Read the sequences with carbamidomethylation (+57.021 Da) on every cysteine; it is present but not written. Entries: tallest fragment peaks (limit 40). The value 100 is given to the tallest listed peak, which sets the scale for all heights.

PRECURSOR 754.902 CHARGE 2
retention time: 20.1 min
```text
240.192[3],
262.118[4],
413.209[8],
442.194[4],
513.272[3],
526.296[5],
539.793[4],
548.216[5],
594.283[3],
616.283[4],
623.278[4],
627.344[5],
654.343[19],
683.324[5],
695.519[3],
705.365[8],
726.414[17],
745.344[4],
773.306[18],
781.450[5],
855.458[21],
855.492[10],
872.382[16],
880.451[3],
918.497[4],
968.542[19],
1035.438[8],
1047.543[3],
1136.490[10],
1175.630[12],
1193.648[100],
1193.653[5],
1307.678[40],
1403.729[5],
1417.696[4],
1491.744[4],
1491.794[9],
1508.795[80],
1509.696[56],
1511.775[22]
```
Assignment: VTDPQLEVTLHEK
Confidence: firm
Mods: none
Formula: C66H109N17O23
Intensity explained: 37%
Protein match: Platelet-derived growth factor receptor beta (Pdgfrb, P05622)
Order not shown by the fragments: T2-D3, L10-K13
Assignments: y4 (526.296) | y5 (627.344) | y6 (726.414) | y7 (855.458) | y8 (968.542) | y10 (1193.653) | y12²⁺ (705.365) | b4 (413.209) | b6 (654.343) | y9-H2O²⁺ (539.793) | y10-H2O (1175.630) | p (1508.795) | int. TDPQ (442.194)

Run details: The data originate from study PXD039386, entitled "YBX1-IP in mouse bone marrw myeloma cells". Biological source: Mus musculus. Experimental condition: material: bone marrow myeloma cells; treatment: immunoprecipitation with anti-YBX1 antibody; extract: YBX1 immunoprecipitate, in-gel trypsin digest. Proteins were cut into peptides with trypsin. The instrument in this experiment was Q Exactive HF; ions were fragmented by CID.